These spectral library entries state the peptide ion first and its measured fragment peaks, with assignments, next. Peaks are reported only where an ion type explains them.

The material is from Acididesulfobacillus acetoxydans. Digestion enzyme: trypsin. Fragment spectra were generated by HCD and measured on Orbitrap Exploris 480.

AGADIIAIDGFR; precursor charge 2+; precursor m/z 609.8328
101.07	40	a2
120.08	66	F immonium
129.07	114	b2
157.13	31	int(IA-CO)
175.12	89	y1
185.13	39	int(IA)
200.10	115	b3
244.09	97	int(GAD)
300.16	45	int(ADI)
315.13	445	b4
357.18	79	int(GADI)
379.21	335	y3
400.22	257	a5
410.21	42	b5-H2O
428.21	215	b5
494.24	141	y4
607.32	278	y5
678.36	855	y6
791.45	999	y7
904.53	178	y8
1019.56	169	y9
Confidence: very high

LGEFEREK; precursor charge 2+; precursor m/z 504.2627
102.06	142	E immonium
120.08	332	F immonium
129.10	106	y1-H2O
143.12	91	a2
147.11	87	y1
171.11	228	b2
300.16	95	b3
354.69	93	y5 2+
410.21	151	y6-H2O 2+
419.21	142	y6 2+
432.26	98	y3
447.72	531	y7 2+
495.26	67	precursor-H2O 2+
561.30	173	y4
708.37	480	y5
837.41	294	y6
876.43	104	y7-H2O
894.44	999	y7
Confidence: very high